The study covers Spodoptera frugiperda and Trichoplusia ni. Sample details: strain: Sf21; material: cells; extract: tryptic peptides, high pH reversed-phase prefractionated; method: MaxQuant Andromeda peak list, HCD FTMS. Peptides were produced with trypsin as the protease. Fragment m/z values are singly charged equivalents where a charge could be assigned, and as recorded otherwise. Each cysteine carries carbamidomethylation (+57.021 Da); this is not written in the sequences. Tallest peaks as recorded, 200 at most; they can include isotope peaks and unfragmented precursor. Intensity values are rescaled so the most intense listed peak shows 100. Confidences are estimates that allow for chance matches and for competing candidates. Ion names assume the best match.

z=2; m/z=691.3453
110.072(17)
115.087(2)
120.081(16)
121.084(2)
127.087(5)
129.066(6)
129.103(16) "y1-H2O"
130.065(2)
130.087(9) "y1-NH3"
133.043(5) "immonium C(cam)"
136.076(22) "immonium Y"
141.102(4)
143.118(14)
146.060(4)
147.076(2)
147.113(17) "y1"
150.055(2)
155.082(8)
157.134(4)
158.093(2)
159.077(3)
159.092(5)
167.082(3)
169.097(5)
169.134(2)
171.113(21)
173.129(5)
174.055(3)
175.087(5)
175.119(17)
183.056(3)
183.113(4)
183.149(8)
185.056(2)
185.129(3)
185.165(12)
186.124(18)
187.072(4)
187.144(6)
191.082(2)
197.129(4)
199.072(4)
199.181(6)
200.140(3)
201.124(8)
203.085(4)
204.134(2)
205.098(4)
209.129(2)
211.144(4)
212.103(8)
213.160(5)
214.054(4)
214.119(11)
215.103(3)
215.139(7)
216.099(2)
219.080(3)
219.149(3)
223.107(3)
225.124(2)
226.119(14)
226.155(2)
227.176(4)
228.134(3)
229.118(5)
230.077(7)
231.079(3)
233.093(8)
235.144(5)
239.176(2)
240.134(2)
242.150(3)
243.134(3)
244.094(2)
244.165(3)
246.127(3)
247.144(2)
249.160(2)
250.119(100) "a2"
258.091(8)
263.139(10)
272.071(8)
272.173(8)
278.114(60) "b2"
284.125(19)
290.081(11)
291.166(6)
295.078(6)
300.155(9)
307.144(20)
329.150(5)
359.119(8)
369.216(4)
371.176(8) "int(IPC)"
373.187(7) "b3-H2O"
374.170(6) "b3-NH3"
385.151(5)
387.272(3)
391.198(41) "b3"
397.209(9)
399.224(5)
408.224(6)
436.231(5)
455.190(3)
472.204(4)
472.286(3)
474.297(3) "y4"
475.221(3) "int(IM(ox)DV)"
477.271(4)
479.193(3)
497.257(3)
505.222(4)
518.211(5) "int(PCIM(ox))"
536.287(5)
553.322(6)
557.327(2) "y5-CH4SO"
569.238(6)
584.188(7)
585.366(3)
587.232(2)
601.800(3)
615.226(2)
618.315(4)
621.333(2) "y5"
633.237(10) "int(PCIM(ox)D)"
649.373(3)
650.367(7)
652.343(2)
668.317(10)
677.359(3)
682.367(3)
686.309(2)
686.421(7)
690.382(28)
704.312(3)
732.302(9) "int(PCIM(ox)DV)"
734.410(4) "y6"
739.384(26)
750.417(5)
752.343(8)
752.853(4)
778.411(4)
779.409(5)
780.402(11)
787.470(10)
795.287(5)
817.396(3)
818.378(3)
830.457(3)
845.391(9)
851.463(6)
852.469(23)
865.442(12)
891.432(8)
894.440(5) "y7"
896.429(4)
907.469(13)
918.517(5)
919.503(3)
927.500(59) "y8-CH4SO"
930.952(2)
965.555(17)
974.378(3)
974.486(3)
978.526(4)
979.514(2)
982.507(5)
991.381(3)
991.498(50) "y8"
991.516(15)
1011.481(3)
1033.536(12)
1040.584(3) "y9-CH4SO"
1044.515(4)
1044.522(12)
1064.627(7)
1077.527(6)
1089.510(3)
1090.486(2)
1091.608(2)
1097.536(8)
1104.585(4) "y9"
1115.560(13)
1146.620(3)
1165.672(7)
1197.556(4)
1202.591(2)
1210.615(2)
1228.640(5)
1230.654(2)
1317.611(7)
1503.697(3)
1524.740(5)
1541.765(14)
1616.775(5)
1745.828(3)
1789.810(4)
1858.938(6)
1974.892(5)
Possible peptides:
* NYIPCIM(ox)DVIK - fairly high, 90%
Modified residues: oxidation on M7; Calculated mass: 1380.6781 Da; Precursor mass error: -1.5 ppm; Explained intensity: 30%; Cleavages seen: 7 of 10; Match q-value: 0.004; Neutral mass: 1380.676 Da; Stretches of unproven order: N1-Y2, D8-I10